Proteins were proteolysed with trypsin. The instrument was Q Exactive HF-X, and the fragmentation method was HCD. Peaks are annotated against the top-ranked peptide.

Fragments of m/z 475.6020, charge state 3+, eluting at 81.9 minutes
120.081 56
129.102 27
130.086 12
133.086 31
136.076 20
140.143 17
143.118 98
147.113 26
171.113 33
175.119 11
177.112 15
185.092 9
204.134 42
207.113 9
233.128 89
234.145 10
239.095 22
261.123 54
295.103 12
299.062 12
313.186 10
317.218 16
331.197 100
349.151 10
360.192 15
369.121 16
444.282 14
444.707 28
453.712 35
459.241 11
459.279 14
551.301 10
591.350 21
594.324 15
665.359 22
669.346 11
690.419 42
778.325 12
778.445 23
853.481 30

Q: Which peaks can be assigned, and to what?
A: 143.118 [a2], 120.081 [immonium F], 204.134 [y2], 171.113 [b2], 129.102 [y1-H2O], 147.113 [y1], 778.445 [y7], 665.359 [y6], 136.076 [immonium Y], 317.218 [y3], 594.324 [y5], 130.086 [y1-NH3], 349.151 [internal ANY]

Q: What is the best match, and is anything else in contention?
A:
  AVFSK[GG]LANYIGK: very strong, 99%

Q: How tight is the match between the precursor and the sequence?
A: Theoretical m/z = 475.6014, thus error = +1.3 ppm.

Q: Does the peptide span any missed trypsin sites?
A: Count: 0.

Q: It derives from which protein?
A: 60S ribosome subunit biogenesis protein NIP7 (A0A0F7SPP1), residues 11 to 22.

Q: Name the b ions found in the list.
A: b2.